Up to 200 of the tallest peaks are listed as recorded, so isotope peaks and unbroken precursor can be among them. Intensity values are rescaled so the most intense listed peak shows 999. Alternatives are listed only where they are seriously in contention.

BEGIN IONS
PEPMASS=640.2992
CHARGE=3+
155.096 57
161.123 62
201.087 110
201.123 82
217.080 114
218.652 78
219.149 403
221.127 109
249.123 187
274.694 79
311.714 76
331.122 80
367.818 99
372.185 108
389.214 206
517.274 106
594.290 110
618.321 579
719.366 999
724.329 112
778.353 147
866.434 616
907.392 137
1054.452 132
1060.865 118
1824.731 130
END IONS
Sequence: FVDNTFAEEFTTQNQK, probability 0.90
PTMs: none | Intensity explained: 74% | Bonds covered: 6 of 15 | Organism: Homo sapiens | Observed mass: 1917.876 Da
What each peak is:
* 201.087 = int(AE)
* 219.149 = a2
* 221.127 = int(TF-CO)
* 249.123 = int(TF)
* 331.122 = int(DNT)
* 372.185 = y3-NH3
* 389.214 = y3
* 517.274 = y4
* 618.321 = y5
* 719.366 = y6
* 724.329 = b6
* 866.434 = y7
* 907.392 = b8-NH3

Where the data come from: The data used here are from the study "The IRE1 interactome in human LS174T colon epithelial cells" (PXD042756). The biological material was derived from Homo sapiens. Affinity purification mass spectrometry in LS174T colon epithelial cells compared interaction partners of FLAG-tagged IRE1beta and IRE1alpha against empty-vector control cells. Transgene expression was induced with doxycycline, with three pulldown repeats per condition. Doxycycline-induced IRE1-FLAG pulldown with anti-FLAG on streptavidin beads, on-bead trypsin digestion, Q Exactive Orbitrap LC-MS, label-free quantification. The sample: strain: LS174T; material: colon epithelial cell line. Cleaved with trypsin. Data acquired on Q Exactive. Peaks come from MaxQuant's processed lists, in which most multiply charged fragments are given as 1+.